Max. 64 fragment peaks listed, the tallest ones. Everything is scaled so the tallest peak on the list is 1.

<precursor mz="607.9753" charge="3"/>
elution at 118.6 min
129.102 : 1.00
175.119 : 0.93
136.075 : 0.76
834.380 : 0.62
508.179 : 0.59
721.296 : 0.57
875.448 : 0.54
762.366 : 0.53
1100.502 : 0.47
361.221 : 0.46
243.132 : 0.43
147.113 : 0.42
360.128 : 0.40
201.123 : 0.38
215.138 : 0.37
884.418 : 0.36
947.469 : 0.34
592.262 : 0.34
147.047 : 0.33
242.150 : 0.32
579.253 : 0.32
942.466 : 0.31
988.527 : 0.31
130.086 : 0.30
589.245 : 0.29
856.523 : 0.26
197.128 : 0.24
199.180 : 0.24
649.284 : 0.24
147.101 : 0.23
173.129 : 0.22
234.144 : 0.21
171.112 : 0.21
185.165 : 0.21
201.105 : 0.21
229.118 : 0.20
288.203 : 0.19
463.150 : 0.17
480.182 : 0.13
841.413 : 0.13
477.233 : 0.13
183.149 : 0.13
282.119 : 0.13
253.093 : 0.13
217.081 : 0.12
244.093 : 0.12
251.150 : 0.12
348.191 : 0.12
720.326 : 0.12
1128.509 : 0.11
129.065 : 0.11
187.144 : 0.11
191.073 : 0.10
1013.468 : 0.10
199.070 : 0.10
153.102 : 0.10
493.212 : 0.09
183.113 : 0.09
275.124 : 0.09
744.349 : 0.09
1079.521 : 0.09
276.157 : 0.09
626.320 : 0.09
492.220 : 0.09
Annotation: 147.11 y_1 +K; 234.14 y_2 +S; 348.19 y_3 +N; 477.23 y_4 +Q(+0.98); 592.26 y_5 +D; 721.30 y_6 +E; 834.38 y_7 +L; 947.47 y_8 +L; 649.28 b_5; 762.37 b_6 +L; 875.45 b_7 +L; 988.53 b_8 +L; 129.10 y_1-H2O; 130.09 y_1-NH3; 744.35 b_6-H2O
Proposed sequence: KFEEDLLLLEDQ(+0.98)NSK, probability 60% / KFEEDLLLLEDQN(+0.98)SK, probability 35%
Same sequence; the site is what is uncertain.
Observed mass: 1820.904 Da

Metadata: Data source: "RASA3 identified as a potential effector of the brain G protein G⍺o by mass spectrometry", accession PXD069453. The sample material stems from Mus musculus. The sample: material: whole brain lysate immunoprecipitate; treatment: anti-Gαo IP, GTPγS; dose: 100 µM nucleotide; extract: gel plug in-gel tryptic digest. Proteins were proteolysed with trypsin. Mass spectrometer: Q Exactive Plus. Fragmentation method: HCD.